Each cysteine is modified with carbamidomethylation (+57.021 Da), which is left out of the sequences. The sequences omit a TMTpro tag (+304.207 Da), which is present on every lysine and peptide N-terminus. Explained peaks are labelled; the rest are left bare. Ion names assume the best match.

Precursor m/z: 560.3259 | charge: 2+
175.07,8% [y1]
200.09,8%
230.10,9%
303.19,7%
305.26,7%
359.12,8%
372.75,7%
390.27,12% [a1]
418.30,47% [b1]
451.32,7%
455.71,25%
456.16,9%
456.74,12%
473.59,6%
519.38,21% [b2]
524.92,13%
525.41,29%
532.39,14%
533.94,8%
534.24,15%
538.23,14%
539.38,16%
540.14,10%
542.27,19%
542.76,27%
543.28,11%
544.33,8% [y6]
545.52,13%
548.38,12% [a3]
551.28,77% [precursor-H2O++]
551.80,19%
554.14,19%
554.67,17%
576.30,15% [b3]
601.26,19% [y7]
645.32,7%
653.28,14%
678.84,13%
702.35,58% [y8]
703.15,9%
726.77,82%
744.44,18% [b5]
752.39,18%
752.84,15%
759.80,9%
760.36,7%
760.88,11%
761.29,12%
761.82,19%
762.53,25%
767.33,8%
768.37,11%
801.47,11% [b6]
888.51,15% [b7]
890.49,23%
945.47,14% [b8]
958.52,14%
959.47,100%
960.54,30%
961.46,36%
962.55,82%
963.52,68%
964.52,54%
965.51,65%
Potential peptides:
* LTGPAGSGR (prob. 99%)
Modifications: only the fixed ones
Formula: C41[13C]7H83N13[15N]2O15
Monoisotopic mass: 1118.6369 Da
Precursor mass error: +0.3 ppm
Backbone bonds with an ion: 7 of 8
Precursor neutral mass: 1118.637 Da

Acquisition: Organism of origin: Streptomyces formicae. The study examines how the formicamycin biosynthetic gene cluster in Streptomyces formicae is regulated by its pathway-specific regulators, including the redox-sensitive MarR-family repressor ForJ. Whole-cell proteomics compared wild type with a forJ deletion mutant grown on solid medium, using TMT16plex multiplexing with high-pH reversed-phase fractionation. The sample: material: whole-cell biomass; medium: SFM agar; time: 5 days growth. The protein sample was treated with trypsin for digestion. The spectra come from Orbitrap Eclipse, and fragmentation was by CID. Expect fragment mass errors of up to 0.5 m/z.